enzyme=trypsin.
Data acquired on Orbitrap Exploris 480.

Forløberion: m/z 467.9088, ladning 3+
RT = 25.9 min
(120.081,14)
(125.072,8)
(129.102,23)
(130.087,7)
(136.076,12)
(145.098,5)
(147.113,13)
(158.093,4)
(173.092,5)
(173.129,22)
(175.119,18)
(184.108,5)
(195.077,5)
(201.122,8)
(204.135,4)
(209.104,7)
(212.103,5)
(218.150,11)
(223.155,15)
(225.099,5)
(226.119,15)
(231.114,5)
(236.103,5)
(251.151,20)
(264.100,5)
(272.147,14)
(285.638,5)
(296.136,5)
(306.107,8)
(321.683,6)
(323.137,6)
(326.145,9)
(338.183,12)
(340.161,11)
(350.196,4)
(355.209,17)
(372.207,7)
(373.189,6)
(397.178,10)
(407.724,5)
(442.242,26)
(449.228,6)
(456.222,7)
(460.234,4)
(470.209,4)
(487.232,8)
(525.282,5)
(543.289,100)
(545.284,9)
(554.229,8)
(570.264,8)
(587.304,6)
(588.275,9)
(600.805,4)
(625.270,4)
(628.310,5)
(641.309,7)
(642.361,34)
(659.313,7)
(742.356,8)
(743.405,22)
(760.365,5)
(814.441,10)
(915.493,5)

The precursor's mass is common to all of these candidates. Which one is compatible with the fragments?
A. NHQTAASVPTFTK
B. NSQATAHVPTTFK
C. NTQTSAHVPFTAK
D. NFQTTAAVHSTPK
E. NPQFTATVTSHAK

E (NPQFTATVTSHAK).

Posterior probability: 95%
Peak annotations:
mz,ion
120.08,immonium F
129.10,y1-H2O+
130.09,y1-NH3+
145.10,internal-TA-CO
147.11,y1+
173.09,internal-TA
184.11,a2+
195.08,b2-NH3+
201.12,y2-NH3+
209.10,internal-HA
212.10,b2+
218.15,y2+
225.10,internal-SH
226.12,internal-PQ
272.15,y5++
296.14,internal-SHA
321.68,y6++
323.14,b3-NH3+
326.15,internal-TSH
338.18,y3-NH3+
340.16,b3+
355.21,y3+
372.21,y7++
373.19,internal-PQF
407.72,y8++
442.24,y4+
470.21,b4-NH3+
487.23,b4+
525.28,y5-H2O+
543.29,y5+
570.26,b5-H2O+
587.30,y11-NH3++
588.28,b5+
628.31,b12++
641.31,b6-H2O+
642.36,y6+
659.31,b6+
742.36,b7-H2O+
743.41,y7+
760.37,b7+
814.44,y8+
915.49,y9+